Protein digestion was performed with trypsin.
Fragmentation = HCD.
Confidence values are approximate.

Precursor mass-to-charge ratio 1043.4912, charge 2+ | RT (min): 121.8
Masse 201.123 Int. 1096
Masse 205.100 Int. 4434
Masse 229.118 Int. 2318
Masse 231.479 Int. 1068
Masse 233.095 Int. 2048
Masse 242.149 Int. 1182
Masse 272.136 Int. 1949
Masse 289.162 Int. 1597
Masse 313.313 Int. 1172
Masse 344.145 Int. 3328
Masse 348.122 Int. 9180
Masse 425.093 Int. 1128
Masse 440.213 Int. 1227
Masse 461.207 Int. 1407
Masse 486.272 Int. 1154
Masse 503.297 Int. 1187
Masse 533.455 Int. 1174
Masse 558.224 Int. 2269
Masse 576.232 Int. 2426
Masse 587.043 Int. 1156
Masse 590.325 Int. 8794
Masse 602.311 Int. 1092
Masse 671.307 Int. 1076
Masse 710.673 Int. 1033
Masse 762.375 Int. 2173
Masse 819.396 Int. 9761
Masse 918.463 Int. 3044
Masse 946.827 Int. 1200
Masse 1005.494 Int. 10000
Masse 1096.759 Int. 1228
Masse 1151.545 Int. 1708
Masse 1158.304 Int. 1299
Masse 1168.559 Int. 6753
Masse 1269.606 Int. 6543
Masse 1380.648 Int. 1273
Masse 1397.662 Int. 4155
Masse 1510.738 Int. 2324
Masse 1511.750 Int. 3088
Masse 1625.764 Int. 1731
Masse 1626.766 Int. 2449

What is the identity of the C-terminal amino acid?
Arginine, written R.

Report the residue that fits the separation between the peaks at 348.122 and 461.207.
Difference 113.085, in line with leucine or isoleucine (L/I) (residue mass 113.084).

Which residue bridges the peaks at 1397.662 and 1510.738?
The difference is 113.076, which corresponds to leucine or isoleucine (L/I), residue mass 113.084.

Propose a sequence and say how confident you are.
1) TMDLDLQTYSVGGDSTINR: 99%

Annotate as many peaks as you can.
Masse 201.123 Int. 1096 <int(DL-28)>
Masse 205.100 Int. 4434 <a2>
Masse 229.118 Int. 2318 <int(DL)>
Masse 231.479 Int. 1068 <?>
Masse 233.095 Int. 2048 <b2>
Masse 242.149 Int. 1182 <int(LQ)>
Masse 272.136 Int. 1949 <y2-17>
Masse 289.162 Int. 1597 <y2>
Masse 313.313 Int. 1172 <?>
Masse 344.145 Int. 3328 <int(DLD)>
Masse 348.122 Int. 9180 <b3>
Masse 425.093 Int. 1128 <?>
Masse 440.213 Int. 1227 <?>
Masse 461.207 Int. 1407 <b4>
Masse 486.272 Int. 1154 <y4-17>
Masse 503.297 Int. 1187 <y4>
Masse 533.455 Int. 1174 <?>
Masse 558.224 Int. 2269 <b5-18>
Masse 576.232 Int. 2426 <b5>
Masse 587.043 Int. 1156 <?>
Masse 590.325 Int. 8794 <y5>
Masse 602.311 Int. 1092 <?>
Masse 671.307 Int. 1076 <b6-18>
Masse 710.673 Int. 1033 <?>
Masse 762.375 Int. 2173 <y7>
Masse 819.396 Int. 9761 <y8>
Masse 918.463 Int. 3044 <y9>
Masse 946.827 Int. 1200 <?>
Masse 1005.494 Int. 10000 <y10>
Masse 1096.759 Int. 1228 <?>
Masse 1151.545 Int. 1708 <?>
Masse 1158.304 Int. 1299 <?>
Masse 1168.559 Int. 6753 <y11>
Masse 1269.606 Int. 6543 <y12>
Masse 1380.648 Int. 1273 <y13-17>
Masse 1397.662 Int. 4155 <y13>
Masse 1510.738 Int. 2324 <y14>
Masse 1511.750 Int. 3088 <y14 13C>
Masse 1625.764 Int. 1731 <y15>
Masse 1626.766 Int. 2449 <y15 13C>

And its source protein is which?
Phosphofructokinase (pfk-1, Q8KC23), residues 132 to 150.

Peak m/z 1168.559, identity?
m/z 1168.559 is due to y11, that is, the last 11 residues (YSVGGDSTINR), charge 1+.